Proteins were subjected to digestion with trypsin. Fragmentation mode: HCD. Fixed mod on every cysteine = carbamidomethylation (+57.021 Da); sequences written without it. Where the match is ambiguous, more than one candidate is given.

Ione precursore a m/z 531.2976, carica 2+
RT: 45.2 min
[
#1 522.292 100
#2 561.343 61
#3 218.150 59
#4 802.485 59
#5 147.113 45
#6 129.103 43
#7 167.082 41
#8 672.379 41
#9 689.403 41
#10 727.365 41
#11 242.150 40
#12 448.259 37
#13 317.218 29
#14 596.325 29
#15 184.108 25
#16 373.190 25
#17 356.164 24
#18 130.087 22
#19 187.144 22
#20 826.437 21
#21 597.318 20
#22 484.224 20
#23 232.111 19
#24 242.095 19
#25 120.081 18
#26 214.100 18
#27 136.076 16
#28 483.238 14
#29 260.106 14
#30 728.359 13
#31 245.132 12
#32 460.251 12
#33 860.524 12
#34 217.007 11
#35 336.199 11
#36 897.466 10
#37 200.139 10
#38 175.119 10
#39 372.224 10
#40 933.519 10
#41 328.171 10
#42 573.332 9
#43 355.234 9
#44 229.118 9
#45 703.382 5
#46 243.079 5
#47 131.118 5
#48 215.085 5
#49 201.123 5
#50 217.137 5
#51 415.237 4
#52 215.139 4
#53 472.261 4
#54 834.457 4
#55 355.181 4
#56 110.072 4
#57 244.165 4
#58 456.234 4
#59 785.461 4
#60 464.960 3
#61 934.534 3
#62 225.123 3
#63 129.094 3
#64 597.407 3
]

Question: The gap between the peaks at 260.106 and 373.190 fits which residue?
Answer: The gap equals 113.084 and corresponds to leucine or isoleucine (L/I), which has a residue mass of 113.084.

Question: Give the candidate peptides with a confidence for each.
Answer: QMLQLMVAK 0.99

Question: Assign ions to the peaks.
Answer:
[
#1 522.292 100 p-H2O²⁺
#2 561.343 61 y5
#3 218.150 59 y2
#4 802.485 59 y7
#5 147.113 45 y1
#6 129.103 43 y1-H2O
#7 167.082 41 unassigned
#8 672.379 41 y6-NH3
#9 689.403 41 y6
#10 727.365 41 b6-H2O
#11 242.150 40 internal LQ
#12 448.259 37 y4
#13 317.218 29 y3
#14 596.325 29 b5-H2O
#15 184.108 25 unassigned
#16 373.190 25 b3
#17 356.164 24 b3-NH3
#18 130.087 22 y1-NH3
#19 187.144 22 unassigned
#20 826.437 21 b7-H2O
#21 597.318 20 unassigned
#22 484.224 20 b4-NH3
#23 232.111 19 a2
#24 242.095 19 b2-H2O
#25 120.081 18 unassigned
#26 214.100 18 unassigned
#27 136.076 16 unassigned
#28 483.238 14 b4-H2O
#29 260.106 14 b2
#30 728.359 13 unassigned
#31 245.132 12 internal ML
#32 460.251 12 unassigned
#33 860.524 12 unassigned
#34 217.007 11 unassigned
#35 336.199 11 unassigned
#36 897.466 10 b8-H2O
#37 200.139 10 y2-H2O
#38 175.119 10 unassigned
#39 372.224 10 unassigned
#40 933.519 10 y8
#41 328.171 10 unassigned
#42 573.332 9 unassigned
#43 355.234 9 internal LQL
#44 229.118 9 unassigned
#45 703.382 5 unassigned
#46 243.079 5 b2-NH3
#47 131.118 5 unassigned
#48 215.085 5 unassigned
#49 201.123 5 y2-NH3
#50 217.137 5 internal ML-CO
#51 415.237 4 internal LMVA
#52 215.139 4 unassigned
#53 472.261 4 internal QLMV
#54 834.457 4 unassigned
#55 355.181 4 b3-H2O
#56 110.072 4 unassigned
#57 244.165 4 unassigned
#58 456.234 4 unassigned
#59 785.461 4 y7-NH3
#60 464.960 3 unassigned
#61 934.534 3 unassigned
#62 225.123 3 unassigned
#63 129.094 3 unassigned
#64 597.407 3 unassigned
]

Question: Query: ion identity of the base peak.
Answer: m/z 522.292, ion p-H2O²⁺, the whole peptide after loss of water.

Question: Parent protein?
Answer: Suppressor of IKBKE 1 (SIKE1, Q9BRV8), residues 111 to 119.

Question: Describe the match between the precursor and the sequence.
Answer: Using the theoretical m/z of 531.2959, one obtains an error of +3.1 ppm.